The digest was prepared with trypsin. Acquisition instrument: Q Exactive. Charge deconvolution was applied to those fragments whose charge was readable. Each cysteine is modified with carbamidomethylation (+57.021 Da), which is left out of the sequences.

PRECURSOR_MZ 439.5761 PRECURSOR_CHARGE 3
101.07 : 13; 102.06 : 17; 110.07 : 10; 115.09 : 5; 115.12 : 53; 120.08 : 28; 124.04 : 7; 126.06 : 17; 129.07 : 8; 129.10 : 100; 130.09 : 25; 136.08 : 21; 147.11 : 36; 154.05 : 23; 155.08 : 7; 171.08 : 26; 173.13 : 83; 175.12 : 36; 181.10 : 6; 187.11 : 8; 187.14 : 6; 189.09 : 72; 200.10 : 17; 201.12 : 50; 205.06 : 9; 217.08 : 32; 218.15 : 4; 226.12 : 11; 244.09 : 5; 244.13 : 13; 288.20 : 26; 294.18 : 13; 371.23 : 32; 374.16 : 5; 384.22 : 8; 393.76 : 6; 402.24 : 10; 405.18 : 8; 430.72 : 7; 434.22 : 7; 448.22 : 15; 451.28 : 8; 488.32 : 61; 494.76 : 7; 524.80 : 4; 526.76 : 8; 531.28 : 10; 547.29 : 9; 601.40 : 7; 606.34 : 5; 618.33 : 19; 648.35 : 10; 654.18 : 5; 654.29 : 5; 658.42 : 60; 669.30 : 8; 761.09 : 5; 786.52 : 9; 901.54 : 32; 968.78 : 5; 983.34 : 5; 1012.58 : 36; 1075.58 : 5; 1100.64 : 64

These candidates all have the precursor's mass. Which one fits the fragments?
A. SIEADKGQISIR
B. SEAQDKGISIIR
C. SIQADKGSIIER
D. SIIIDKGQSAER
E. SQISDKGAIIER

Answer: B (SEAQDKGISIIR).

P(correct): 0.99
Annotated peaks: 101.07 Imm-Q; 102.06 Imm-E; 175.12 y1; 189.09 a2; 217.08 b2; 288.20 y2; 371.23 internal GISI; 393.76 y7++; 451.28 y8++; 488.32 y4; 601.40 y5; 606.34 y11-H2O++; 658.42 y6; 786.52 y7; 901.54 y8; 1012.58 y9-NH3; 1100.64 y10